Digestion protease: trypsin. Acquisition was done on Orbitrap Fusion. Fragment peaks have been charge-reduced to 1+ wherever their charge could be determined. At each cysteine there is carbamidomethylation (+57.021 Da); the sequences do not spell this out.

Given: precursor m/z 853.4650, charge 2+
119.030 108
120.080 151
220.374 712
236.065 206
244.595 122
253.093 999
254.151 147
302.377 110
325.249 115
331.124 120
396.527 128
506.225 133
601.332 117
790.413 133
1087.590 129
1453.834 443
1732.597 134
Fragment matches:
ion	m/z
b2	253.093
int. PGV	254.151
y10	1087.590
y14	1453.834
Rank 1: DHPGVLAQVATILSER
Estimated probability: 60%
Runners-up: something else (confidence 40%)